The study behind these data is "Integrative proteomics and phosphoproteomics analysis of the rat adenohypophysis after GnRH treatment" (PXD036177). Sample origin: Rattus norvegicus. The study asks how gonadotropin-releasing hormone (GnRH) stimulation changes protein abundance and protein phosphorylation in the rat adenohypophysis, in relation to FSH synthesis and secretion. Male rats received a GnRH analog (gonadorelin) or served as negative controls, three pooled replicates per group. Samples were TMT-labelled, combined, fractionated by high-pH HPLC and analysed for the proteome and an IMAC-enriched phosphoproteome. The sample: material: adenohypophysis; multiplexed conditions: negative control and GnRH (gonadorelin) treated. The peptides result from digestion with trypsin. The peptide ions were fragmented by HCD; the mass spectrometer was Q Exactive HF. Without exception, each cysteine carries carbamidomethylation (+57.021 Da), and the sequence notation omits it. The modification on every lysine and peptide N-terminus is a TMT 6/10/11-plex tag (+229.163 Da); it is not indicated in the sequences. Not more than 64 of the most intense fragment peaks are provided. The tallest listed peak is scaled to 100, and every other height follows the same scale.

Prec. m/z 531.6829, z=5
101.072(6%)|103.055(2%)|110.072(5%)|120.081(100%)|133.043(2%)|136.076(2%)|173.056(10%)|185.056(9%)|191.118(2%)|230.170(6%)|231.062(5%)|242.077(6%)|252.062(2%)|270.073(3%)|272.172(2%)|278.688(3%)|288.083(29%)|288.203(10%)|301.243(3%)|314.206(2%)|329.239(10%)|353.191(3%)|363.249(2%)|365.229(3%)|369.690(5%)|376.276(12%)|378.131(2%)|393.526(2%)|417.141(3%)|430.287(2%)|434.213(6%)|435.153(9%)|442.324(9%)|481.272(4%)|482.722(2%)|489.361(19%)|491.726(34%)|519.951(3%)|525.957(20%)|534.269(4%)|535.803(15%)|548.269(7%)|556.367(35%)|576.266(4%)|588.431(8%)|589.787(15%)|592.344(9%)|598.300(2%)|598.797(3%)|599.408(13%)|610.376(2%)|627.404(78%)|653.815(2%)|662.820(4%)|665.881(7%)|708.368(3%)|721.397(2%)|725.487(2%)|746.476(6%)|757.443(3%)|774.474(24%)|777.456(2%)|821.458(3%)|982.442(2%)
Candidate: NHQEEDLTQFLCANHVLK (0.99)
Mods: only the fixed ones | Calculated monoisotopic mass: 2653.3688 Da | Share of listed intensity explained: 45% | Bond coverage: 13 of 17 | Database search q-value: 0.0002 | Protein: Protein canopy homolog 3 (Cnpy3, G3V828) | Residues the ladder does not order: N1-H2, Q3-E4, C12-N14
What each peak is: imm F (120.081); b6^2 (491.726); y2 (489.361); b8-H2O^2 (589.787); y7^2 (535.803); y1 (376.276); y8^2 (592.344); y3 (588.431); b7^2 (548.269); y9^2 (665.881); imm Q (101.072); cleaved tag (230.170); b5^2 (434.213); b4^2 (369.690); imm H (110.072); b2 (481.272); b9^2 (662.820); b8^2 (598.797); b9-H2O^2 (653.815); y10-NH3^2 (721.397); b6 (982.442); y4 (725.487); imm C(cam) (133.043); y4^2 (363.249); b6-H2O^2 (482.722)